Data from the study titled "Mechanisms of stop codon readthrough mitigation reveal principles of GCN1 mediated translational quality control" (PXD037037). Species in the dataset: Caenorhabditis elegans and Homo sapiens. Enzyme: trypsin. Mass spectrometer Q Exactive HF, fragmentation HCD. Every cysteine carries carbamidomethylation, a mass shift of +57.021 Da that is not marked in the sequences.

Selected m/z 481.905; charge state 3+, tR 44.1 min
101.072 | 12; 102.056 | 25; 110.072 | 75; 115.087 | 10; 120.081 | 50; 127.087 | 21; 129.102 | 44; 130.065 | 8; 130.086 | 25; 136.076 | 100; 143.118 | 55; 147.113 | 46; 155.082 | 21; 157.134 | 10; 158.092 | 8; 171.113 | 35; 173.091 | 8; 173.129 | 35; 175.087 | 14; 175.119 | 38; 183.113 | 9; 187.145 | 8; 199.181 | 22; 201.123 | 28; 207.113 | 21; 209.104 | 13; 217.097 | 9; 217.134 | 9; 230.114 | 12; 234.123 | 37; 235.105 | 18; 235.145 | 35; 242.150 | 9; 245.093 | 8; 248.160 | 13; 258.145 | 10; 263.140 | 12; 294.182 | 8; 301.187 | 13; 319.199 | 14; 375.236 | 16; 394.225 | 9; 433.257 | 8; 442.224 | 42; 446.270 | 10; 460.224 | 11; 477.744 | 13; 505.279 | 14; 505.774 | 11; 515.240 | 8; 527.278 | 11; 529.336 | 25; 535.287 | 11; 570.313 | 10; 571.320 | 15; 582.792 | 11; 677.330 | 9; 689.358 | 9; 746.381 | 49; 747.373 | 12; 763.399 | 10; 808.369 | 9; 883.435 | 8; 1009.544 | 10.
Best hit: NFEVAHGNEATVR, 0.99
Mods: none
Chemical formula: C61H94N20O21
Theoretical neutral mass: 1442.6902 Da
Intensity explained: 32%
Bonds covered: 8 of 12
Source protein: Pre-mRNA-splicing factor SYF1 (syf-1, P91175)
Measured neutral mass: 1442.693 Da
Marked peaks:
175.119  y1
375.236  y3
446.270  y4
689.358  y6
746.381  y7
883.435  y8
442.224  y8^2+
477.744  y9^2+
527.278  y10^2+
158.092  y1-NH3
582.792  y11-H2O^2+
245.093  b2-NH3
234.123  a2
102.056  Imm-E
110.072  Imm-H
120.081  Imm-F